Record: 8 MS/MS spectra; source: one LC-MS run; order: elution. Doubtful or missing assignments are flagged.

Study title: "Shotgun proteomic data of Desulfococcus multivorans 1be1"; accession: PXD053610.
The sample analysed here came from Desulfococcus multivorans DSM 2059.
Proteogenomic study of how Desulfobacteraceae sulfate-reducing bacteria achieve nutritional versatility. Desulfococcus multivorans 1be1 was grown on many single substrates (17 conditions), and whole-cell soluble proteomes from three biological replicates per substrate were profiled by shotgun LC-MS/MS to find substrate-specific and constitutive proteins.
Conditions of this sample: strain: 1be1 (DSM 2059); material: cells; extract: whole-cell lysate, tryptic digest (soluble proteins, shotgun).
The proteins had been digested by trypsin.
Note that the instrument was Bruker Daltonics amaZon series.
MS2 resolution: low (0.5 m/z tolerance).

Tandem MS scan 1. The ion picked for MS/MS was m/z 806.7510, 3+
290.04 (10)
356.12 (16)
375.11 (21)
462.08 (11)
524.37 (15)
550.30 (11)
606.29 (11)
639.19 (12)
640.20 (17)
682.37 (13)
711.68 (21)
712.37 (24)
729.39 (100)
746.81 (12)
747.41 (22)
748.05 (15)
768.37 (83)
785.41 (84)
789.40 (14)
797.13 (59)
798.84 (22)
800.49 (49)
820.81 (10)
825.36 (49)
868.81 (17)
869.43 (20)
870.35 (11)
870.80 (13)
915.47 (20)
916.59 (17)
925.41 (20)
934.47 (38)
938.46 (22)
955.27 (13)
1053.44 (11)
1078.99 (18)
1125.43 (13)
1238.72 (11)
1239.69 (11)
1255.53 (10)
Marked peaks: 746.81 y(14)++; 868.81 y(16)++ +DK; 682.37 b(6); 797.13 b(7) +D; 925.41 b(8) +K; 712.37 b(13)++; 820.81 b(15)++ +AF; 870.80 b(16)++ +V; 934.47 b(17)++ +Q; 1078.99 b(20)++ +C(cam)AG; 550.30 y(5) or b(5)-NH3; 800.49 parent-H2O+++
Best candidate: ILRPSDDKAPESIAFVQC(cam)AGSR selected as M+1
Conf.: high
Alternative assignments: -
Calculated monoisotopic mass: 2416.2169 Da; Bonds covered: 8 of 21

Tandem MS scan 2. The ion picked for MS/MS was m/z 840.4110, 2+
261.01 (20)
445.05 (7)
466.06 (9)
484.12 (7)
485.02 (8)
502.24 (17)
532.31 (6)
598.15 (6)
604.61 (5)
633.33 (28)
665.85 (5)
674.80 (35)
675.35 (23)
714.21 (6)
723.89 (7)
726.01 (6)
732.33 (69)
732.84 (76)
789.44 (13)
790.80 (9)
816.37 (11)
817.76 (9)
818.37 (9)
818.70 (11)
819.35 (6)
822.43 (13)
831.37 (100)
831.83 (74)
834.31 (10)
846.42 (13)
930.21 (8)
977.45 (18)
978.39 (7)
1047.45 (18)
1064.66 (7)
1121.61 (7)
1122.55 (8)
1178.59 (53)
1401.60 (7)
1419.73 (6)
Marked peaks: 261.01 y(3) +GGK; 532.31 y(6) +SAL; 633.33 y(7) +T; 732.33 y(8) +V; 789.44 y(9) +G; 846.42 y(10) +G; 977.45 y(11) +M; 1064.66 y(12) +S; 1121.61 y(13) +G; 1178.59 y(14) +G; 674.80 y(16)++ +GI; 732.84 y(17)++ +N(deam); 502.24 b(5); 834.31 b(9); 1047.45 b(12) +GGV; 1419.73 b(16); 665.85 y(16)-H2O++; 484.12 b(5)-H2O; 598.15 b(7)-H2O; 816.37 b(9)-H2O; 930.21 b(11)-H2O; 1401.60 b(16)-H2O; 831.37 parent-H2O++; 978.39 y(11) iso1
Best candidate: TDN(deam)GIGGSMGGVTSALGGK
Conf.: high
Alternative assignments: -
Calculated monoisotopic mass: 1678.7832 Da; Bonds covered: 12 of 18

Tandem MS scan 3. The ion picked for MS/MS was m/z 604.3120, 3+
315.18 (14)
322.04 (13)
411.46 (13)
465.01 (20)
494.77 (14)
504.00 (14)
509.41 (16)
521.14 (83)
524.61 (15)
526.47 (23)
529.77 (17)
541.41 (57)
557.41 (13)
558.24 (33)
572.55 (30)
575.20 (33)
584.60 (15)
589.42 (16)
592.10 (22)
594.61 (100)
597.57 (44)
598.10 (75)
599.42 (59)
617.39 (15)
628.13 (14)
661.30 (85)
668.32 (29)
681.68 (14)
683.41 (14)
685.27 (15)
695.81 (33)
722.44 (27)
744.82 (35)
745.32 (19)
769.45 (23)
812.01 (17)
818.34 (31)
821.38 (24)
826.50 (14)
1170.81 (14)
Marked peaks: 322.04 y(2) +FR; 661.30 y(6); 821.38 y(7) +C(cam); 411.46 y(7)++; 521.14 y(9)++ +GY; 628.13 y(11)++ +LT; 685.27 y(12)++ +L; 668.32 b(6); 769.45 b(7) +T; 826.50 b(8) +G; 575.20 b(10)++ +YC(cam); 744.82 b(14)++; 818.34 b(15)++ +F; 315.18 a(3); 598.10 parent-H2O+++
Best candidate: QVDVLLTGYC(cam)GPNAFR selected as M+1
Conf.: very high
Alternative assignments: -
Calculated monoisotopic mass: 1808.8880 Da; Bonds covered: 9 of 15

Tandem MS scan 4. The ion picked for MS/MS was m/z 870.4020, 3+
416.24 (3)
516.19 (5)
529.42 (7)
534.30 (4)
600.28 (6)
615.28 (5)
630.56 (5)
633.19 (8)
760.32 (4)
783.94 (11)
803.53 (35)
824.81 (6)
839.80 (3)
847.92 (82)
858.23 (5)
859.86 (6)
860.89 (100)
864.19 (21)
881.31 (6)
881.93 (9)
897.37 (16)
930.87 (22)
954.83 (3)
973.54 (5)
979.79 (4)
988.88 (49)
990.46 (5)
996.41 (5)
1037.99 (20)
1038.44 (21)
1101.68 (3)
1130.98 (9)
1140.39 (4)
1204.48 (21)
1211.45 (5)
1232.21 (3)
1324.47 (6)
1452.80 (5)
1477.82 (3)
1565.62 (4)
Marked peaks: 760.32 y(13)++; 881.31 y(15)++ +NQ; 930.87 y(16)++ +V; 988.88 y(17)++ +D; 1038.44 y(18)++ +V; 1130.98 y(20)++ +DA; 803.53 y(21)+++ +F; 534.30 b(5); 633.19 b(6) +V; 516.19 b(5)-H2O; 1204.48 b(11) or y(21)++; 864.19 parent-H2O+++
Best candidate: SIFDAVDVNQDGSISQGEWHEFK selected as M+1
Conf.: high
Alternative assignments: -
Calculated monoisotopic mass: 2607.1878 Da; Bonds covered: 7 of 22

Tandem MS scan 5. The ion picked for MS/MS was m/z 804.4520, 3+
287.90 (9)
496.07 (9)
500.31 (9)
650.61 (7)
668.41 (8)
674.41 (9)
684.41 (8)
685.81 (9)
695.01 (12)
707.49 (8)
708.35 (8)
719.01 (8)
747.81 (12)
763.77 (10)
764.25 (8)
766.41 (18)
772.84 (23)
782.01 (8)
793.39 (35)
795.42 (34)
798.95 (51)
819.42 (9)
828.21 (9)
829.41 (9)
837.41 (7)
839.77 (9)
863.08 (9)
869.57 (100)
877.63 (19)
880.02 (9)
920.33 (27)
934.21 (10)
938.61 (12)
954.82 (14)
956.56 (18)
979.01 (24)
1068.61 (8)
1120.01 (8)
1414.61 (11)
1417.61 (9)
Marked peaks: 829.41 y(8); 828.21 y(16)++; 877.63 y(17)++ +V; 708.35 y(21)+++; 1120.01 y(22)++ +D; 287.90 b(3) +TAD; 920.33 b(19)++; 795.42 b(9)-H2O
Best candidate: TADAARAVGRLEGLAEGLSNVIAR selected as M+1
Conf.: moderate
Alternative assignments: -

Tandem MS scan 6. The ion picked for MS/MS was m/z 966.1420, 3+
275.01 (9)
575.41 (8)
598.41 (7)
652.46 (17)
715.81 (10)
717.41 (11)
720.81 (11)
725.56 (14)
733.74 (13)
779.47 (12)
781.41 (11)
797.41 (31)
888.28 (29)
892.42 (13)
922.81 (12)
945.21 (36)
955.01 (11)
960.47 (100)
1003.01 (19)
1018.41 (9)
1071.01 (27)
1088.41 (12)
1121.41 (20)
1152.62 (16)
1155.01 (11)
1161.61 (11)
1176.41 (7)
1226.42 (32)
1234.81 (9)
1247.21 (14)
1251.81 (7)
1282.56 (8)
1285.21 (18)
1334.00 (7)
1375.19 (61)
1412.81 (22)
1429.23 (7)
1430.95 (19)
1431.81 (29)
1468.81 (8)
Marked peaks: 575.41 y(4); 779.47 y(6) +GF; 892.42 y(7) +L; 1121.41 y(9) +NN(deam); 1234.81 y(10) +I; 1334.00 y(11) +V; 1430.95 y(12) +P; 715.81 y(12)++; 797.41 y(13)++ +Y; 922.81 y(24)+++; 652.46 b(12)++; 733.74 b(13)++ +Y; 888.28 b(16)++ +PVI; 945.21 b(17)++ +N; 1003.01 b(18)++ +N(deam); 1161.61 b(21)++ +LGF; 1226.42 b(22)++ +E; 1282.56 b(23)++ +I; 1412.81 y(12)-H2O; 1152.62 b(21)-H2O++; 1088.41 b(20)++ or y(18)-H2O++; 960.47 parent-H2O+++
Best candidate: MAAMNQGDDKLQYPVINN(deam)LGFEIWK
Conf.: moderate
Alternative assignments: MAAMNQGDDKLQYPVIN(deam)NLGFEIWK (very low)
Localization is not certain.

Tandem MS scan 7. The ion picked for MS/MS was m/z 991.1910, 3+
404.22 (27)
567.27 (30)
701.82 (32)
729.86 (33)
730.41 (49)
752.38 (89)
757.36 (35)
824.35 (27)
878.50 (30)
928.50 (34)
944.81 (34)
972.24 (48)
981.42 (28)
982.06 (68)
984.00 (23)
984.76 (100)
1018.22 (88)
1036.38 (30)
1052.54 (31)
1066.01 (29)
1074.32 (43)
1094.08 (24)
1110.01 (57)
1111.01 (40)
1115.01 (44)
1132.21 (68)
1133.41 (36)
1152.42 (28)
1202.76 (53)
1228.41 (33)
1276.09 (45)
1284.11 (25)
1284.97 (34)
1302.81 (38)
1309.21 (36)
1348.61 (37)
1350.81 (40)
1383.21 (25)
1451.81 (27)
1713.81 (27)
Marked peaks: 404.22 y(3) +EQK; 567.27 y(4) +Y; 824.35 y(6) +AW; 1052.54 y(8) +DI; 1302.81 y(10) +SY; 757.36 y(12)++ +PI; 729.86 b(13)++; 1074.32 b(19)++; 1110.01 b(20)++ +A; 1202.76 b(21)++ +W; 1284.11 b(22)++ +Y; 1348.61 b(23)++ +E; 1066.01 b(19)-NH3++; 984.76 parent-H2O+++
Best candidate: LKEVFGLSDINELPISYDIAWYEQK selected as M+1
Conf.: high
Alternative assignments: -
Calculated monoisotopic mass: 2969.5062 Da; Bonds covered: 8 of 24

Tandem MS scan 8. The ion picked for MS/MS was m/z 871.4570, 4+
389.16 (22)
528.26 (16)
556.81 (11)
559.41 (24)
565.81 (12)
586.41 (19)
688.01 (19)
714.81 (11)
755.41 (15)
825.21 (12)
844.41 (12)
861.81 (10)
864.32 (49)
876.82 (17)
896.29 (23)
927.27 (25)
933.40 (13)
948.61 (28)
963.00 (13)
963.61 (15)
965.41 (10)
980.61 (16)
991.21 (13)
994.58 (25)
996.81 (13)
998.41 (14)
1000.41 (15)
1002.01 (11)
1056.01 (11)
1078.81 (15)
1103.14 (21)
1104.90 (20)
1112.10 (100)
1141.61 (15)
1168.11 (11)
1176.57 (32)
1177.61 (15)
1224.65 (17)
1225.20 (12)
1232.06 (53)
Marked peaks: 559.41 y(5)
Best candidate: LSTLFADAGINIDAITIQDASAYVQALFQARGK selected as M+1
Conf.: very low
Alternative assignments: LSTLFADAGIN(deam)IDAITIQDASAYVQALFQARGK (very low)
Either deamidation, or the instrument picked a heavier isotope.